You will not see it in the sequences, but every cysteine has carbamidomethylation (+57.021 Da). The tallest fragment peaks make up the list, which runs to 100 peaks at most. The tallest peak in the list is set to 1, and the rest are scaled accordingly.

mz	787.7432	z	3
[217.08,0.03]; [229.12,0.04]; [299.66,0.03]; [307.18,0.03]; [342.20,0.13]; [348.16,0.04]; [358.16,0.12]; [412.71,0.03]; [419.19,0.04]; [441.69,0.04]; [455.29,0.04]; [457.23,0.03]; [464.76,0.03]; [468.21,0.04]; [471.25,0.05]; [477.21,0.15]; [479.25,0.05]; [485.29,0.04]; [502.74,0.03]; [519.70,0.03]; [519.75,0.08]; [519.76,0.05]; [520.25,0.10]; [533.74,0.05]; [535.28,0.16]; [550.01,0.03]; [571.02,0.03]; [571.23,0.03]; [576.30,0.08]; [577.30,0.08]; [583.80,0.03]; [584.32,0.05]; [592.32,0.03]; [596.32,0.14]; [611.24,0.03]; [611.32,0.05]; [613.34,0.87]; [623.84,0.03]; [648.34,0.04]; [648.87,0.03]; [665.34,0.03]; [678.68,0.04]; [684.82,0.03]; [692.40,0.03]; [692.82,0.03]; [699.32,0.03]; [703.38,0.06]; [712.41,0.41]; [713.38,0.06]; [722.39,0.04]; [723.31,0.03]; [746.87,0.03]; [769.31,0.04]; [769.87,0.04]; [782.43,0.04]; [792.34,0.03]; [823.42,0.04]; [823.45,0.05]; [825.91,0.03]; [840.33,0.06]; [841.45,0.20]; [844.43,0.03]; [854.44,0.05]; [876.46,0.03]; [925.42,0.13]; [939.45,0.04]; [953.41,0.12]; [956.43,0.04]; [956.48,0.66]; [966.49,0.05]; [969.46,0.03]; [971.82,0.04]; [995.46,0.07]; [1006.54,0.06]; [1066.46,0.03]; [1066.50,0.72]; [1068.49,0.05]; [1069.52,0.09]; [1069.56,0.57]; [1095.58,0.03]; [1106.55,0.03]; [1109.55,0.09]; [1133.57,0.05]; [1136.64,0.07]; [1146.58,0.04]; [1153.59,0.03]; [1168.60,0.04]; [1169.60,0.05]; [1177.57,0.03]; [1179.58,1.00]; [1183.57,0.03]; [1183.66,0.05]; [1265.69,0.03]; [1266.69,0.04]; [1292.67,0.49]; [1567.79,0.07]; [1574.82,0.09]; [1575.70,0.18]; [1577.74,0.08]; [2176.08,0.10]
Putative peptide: ALCDQHDLLLILDEVQT(-18.01)GIGR (0.80); anything else (0.20)
Fragment ions:
307.18: y6^2
342.20: internal DLL
358.16: internal LDE
412.71: y8-NH3^2
455.29: internal DLLL
457.23: internal LDEV
468.21: b8-H2O^2
477.21: b8^2
485.29: y5
535.28: y10^2
596.32: y6-NH3
613.34: y6
703.38: b12^2
712.41: y7
823.45: y8-H2O
840.33: b7
841.45: y8
925.42: a8
939.45: y9-NH3
953.41: b8
956.48: y9
1066.50: b9
1069.56: y10
1179.58: b10
1292.67: b11

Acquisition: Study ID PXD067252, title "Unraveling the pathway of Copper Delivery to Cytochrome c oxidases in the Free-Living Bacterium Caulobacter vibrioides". Biological source: Caulobacter vibrioides NA1000. Sample details: strain: NA1000; material: whole cells. Digestion of the proteins employed trypsin. The spectra were recorded on timsTOF Pro.